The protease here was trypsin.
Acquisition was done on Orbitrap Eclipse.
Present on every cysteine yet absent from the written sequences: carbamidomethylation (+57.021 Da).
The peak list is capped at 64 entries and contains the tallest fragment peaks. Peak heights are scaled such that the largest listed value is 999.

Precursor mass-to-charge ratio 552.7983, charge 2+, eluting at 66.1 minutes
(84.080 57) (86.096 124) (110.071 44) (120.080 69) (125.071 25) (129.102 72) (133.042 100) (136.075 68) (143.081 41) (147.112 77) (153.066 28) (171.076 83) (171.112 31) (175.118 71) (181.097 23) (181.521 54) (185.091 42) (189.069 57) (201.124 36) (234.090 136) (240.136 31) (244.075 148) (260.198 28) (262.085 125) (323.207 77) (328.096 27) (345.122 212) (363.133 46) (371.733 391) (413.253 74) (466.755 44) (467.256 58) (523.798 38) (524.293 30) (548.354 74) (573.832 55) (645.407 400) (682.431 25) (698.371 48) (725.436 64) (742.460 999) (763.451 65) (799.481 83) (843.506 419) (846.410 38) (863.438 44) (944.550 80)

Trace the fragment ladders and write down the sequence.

Precursor at m/z 552.7983 and 2+, hence neutral mass 1103.582 Da.

y ladder from the C-terminus, baseline water + proton = 19.018:
y1 175.118: +156.100 = R
y ion 548.354: +373.236 = an unresolved gap
y ion 645.407: +97.053 = P
y ion 742.460: +97.053 = P
y ion 843.506: +101.046 = T
y ion 944.550: +101.044 = T
Intact peptide (MH+) less the final y ion: 160.04 = C(+57.02)

b ions in order from the N-terminus, measured from a proton (1.007):
b2 262.085: +261.078 = perhaps C(+57.02) + T, or M(+15.99) + N (order unknown)
b3 363.133: +101.048 = T

So far the sequence reads CTTPP[gap 373.236]R, with masses in place of the unread parts.

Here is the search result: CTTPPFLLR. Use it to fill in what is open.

373.236 = FLL (calculated 373.237)
Total: 1103.580 Da calculated, 1103.582 Da from the precursor.

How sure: firm
Fragment annotation: 742.460: y6 | 843.506: y7 | 645.407: y5 | 371.733: y6^2+ | 345.122: b3-18 | 244.075: b2-18 | 234.090: a2 | 262.085: b2 | 86.096: imm(L/I) | 133.042: a1 | 944.550: y8 | 323.207: y5^2+ | 548.354: y4 | 413.253: y7-18^2+ | 175.118: y1 | 120.080: imm(F) | 725.436: y6-17 | 363.133: b3